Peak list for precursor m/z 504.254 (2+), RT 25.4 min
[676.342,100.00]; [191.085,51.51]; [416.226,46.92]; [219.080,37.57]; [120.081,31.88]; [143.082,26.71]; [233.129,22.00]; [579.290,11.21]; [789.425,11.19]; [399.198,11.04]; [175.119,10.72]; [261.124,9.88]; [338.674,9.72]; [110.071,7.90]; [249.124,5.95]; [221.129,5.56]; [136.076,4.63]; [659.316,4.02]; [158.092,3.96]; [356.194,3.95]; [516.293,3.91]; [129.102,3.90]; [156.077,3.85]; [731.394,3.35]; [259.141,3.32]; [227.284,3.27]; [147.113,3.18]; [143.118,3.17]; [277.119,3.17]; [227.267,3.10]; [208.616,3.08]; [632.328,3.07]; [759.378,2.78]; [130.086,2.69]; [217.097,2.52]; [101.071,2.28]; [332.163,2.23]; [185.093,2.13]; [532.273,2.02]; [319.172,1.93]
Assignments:
y(1) +R 175.12
y(3) +SG 319.17
y(4) +P 416.23
y(4)²⁺ 208.62
y(5) +Y 579.29
y(6) +P 676.34
y(6)²⁺ 338.67
y(7) +L 789.43
b(2) +SM 219.08
b(3) +L 332.16
y(1)-NH3 158.09
y(4)-NH3 399.20
y(6)-NH3 659.32
a(2) 191.09
int PS 185.09
int PY-CO 233.13
int PY 261.12
imm(Y) 136.08
First choice: SMLPYPSGR
Confidence: firm
Monoisotopic mass: 1006.4906 Da | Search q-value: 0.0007 | Neutral mass: 1006.493 Da | Order taken from the database: S1-M2, S7-G8

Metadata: Peptides were produced with trypsin as the protease. Peptide fragmentation: HCD.